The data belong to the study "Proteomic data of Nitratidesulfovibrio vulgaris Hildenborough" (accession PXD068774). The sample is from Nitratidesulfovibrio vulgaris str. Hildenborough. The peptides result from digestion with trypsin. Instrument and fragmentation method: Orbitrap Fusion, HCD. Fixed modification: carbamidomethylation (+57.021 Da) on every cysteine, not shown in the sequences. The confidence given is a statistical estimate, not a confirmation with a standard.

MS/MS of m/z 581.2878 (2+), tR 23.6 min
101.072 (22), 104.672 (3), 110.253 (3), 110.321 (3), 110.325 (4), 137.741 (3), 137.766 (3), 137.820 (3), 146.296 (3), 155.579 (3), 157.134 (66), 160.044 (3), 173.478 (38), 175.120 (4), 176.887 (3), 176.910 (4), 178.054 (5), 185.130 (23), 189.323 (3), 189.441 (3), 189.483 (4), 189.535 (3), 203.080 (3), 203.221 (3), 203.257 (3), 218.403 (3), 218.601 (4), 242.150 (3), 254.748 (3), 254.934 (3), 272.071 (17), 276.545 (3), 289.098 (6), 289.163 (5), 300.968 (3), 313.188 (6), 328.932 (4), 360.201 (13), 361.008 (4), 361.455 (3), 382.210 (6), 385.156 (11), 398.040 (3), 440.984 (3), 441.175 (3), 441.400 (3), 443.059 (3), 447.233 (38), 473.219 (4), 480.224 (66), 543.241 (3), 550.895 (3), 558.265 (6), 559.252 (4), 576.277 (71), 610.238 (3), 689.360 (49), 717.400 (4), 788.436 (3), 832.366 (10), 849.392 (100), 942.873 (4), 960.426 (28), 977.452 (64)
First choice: AIQCIESANR
Conf.: very strong, 99%
Mods: only the fixed ones; Monoisotopic mass: 1160.5608 Da; Precursor mass error: +0.2 ppm; Intensity explained: 74%; Cleavages seen: 8 of 9; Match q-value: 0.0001; Protein: Heterodisulfide reductase, iron-sulfur-binding subunit, putative (DVU_0849, Q72DT0); Protein's organism: Nitratidesulfovibrio vulgaris; Measured neutral mass: 1160.561 Da; Order not fixed by the main ion series: A1-I2
Identified fragments:
175.12,y1
289.16,y2
360.20,y3
447.23,y4
576.28,y5
689.36,y6
849.39,y7
977.45,y8
185.13,b2
313.19,b3
473.22,b4
558.27,y5-H2O
559.25,y5-NH3
832.37,y7-NH3
960.43,y8-NH3
480.22,y8-H2O++
157.13,a2
242.15,internal IQ
289.10,internal QC
101.07,immonium Q